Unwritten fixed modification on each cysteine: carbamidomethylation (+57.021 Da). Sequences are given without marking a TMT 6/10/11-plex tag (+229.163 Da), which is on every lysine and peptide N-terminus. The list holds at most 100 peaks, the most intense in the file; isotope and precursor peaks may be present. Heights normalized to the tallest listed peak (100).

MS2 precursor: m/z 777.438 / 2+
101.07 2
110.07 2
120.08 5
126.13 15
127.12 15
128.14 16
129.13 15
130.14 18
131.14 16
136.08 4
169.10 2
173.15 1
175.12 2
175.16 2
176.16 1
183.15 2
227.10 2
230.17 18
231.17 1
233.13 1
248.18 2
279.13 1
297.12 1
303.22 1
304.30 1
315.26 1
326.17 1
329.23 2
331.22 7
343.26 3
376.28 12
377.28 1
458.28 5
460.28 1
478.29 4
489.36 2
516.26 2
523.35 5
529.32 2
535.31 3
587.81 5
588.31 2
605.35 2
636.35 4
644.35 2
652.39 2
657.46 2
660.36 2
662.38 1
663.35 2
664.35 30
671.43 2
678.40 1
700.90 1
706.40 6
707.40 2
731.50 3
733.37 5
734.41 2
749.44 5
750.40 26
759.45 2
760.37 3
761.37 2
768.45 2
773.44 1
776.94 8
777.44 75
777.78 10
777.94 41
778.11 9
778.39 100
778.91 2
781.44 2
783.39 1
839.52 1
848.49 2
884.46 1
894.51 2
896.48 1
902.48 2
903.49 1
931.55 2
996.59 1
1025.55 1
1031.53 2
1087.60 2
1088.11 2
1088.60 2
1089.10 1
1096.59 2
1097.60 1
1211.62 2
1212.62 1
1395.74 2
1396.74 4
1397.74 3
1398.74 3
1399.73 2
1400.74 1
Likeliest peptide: LDAMLEEFK
Match confidence: very high
Chemical formula: C65[13C]8H118N12[15N]2O20S
Cleavages seen: 8 of 8
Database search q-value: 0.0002
Interpreted peaks: 777.44 [prec++], 777.94 [prec++ iso1], 230.17 [whole tag], 130.14 [reporter], 128.14 [reporter], 131.14 [reporter], 126.13 [reporter], 129.13 [reporter], 127.12 [reporter], 376.28 [y1+], 120.08 [imm(F)], 458.28 [b2+], 523.35 [y2+], 343.26 [b1+], 1096.59 [y7+], 660.36 [b4+], 894.51 [y5+], 1031.53 [b7+], 652.39 [y3+], 1211.62 [y8+], 902.48 [b6+], 768.45 [prec-H2O++], 529.32 [b3+], 781.44 [y4+], 377.28 [y1+ iso1], 231.17 [whole tag iso1], 773.44 [b5+], 1097.60 [y7+ iso1], 315.26 [a1+], 903.49 [b6+ iso1], 1025.55 [y6+], 884.46 [b6-H2O+], 1212.62 [y8+ iso1]

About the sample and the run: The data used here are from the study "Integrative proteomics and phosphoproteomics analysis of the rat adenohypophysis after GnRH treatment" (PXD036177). Sample from Rattus norvegicus. The study asks how gonadotropin-releasing hormone (GnRH) stimulation changes protein abundance and protein phosphorylation in the rat adenohypophysis, in relation to FSH synthesis and secretion. Male rats received a GnRH analog (gonadorelin) or served as negative controls, three pooled replicates per group. Samples were TMT-labelled, combined, fractionated by high-pH HPLC and analysed for the proteome and an IMAC-enriched phosphoproteome. Recorded for this sample: material: adenohypophysis; multiplexed conditions: negative control and GnRH (gonadorelin) treated. The digest was prepared with trypsin. Peptides were fragmented with HCD and the spectra were recorded on Q Exactive HF.